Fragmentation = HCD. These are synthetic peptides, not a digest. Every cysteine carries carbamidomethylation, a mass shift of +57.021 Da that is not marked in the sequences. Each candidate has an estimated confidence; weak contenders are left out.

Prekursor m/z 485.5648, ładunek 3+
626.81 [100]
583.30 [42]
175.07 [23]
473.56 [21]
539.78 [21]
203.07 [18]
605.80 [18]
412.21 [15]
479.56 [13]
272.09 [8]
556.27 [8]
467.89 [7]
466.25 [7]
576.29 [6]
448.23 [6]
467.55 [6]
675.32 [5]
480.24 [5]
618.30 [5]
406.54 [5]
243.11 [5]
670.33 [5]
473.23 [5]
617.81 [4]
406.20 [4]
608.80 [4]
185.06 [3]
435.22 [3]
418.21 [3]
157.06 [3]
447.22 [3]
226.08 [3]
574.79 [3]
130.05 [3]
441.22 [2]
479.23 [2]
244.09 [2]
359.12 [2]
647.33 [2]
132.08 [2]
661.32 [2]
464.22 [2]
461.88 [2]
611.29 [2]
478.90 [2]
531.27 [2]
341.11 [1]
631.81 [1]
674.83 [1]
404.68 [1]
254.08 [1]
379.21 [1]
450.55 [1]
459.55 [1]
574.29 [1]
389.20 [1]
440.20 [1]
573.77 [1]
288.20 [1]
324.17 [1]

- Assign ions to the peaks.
  a(2): 175.07
b(2)-H2O: 185.06
b(2): 203.07
b(3)-H2O: 272.09
y(2): 288.20
y(5)++: 324.17
b(4)-H2O: 359.12
y(9)+++: 389.20
b(7)++: 404.68
y(10)+++: 418.21
b(8)++: 440.20
y(11)+++: 447.22
y(3): 448.23
y(7)++: 466.25
precursor-H2O+++: 479.56
y(8)-NH3++: 531.27
y(8)++: 539.78
y(9)-NH3++: 574.79
y(4): 576.29
y(9)++: 583.30
y(10)-H2O++: 617.81
y(10)-NH3++: 618.30
y(10)++: 626.81
y(5): 647.33
y(11)-H2O++: 661.32
y(11)++: 670.33

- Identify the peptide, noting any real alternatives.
  DSSSFRQAQCLR, 0.99